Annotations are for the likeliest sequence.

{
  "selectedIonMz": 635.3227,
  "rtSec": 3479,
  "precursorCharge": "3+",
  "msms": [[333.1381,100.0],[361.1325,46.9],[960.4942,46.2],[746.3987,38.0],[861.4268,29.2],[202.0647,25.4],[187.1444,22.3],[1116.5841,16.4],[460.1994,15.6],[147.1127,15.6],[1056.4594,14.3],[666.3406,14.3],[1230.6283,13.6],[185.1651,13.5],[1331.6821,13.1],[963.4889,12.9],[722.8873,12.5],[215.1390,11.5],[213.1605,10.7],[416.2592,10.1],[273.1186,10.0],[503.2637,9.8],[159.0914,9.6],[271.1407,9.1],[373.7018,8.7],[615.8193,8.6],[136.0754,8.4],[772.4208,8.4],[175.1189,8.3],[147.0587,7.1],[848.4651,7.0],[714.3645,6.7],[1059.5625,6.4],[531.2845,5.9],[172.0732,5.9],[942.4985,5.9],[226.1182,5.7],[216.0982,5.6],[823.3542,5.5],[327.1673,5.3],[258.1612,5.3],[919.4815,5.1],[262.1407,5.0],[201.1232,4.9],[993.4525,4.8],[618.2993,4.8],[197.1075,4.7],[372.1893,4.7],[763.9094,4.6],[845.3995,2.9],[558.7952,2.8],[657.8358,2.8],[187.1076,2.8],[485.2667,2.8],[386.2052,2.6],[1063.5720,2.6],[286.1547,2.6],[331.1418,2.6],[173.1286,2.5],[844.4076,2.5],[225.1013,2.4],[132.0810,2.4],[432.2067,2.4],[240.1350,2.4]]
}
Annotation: 147.1127 y1, 503.2637 y4, 746.3987 y6, 373.7018 y6^2+, 861.4268 y7, 960.4942 y8, 1059.5625 y9, 1116.5841 y10, 558.7952 y10^2+, 1230.6283 y11, 615.8193 y11^2+, 1331.6821 y12, 666.3406 y12^2+, 722.8873 y13^2+, 772.4208 y14^2+, 361.1325 b2, 460.1994 b3, 845.3995 b7, 844.4076 y7-17, 714.3645 y13-17^2+, 763.9094 y14-17^2+, 147.0587 a1, 333.1381 a2, 432.2067 a3, 172.0732 internal NG, 185.1651 internal VL-28, 187.1444 internal LT-28, 213.1605 internal VL, 215.1390 internal LT, 216.0982 internal TN, 258.1612 internal WV-28, 271.1407 internal NGV, 273.1186 internal TNG, 286.1547 internal WV, 372.1893 internal TNGV, 386.2052 internal LTNG, 159.0914 immonium W
Candidate sequences:
* (carb)-MWVLTNGVVDSRPC(cam)VK [0.85]
Precursor error: +1.0 ppm; Bonds covered: 11 of 15; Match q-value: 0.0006; Neutral mass: 1902.946 Da; Order not fixed by the main ion series: M1-W2, S11-R12, P13-V15

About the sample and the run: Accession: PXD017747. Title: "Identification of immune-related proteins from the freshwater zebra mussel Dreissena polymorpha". The sample derives from Dreissena polymorpha. The digest was prepared with trypsin. Instrument used: Q Exactive HF.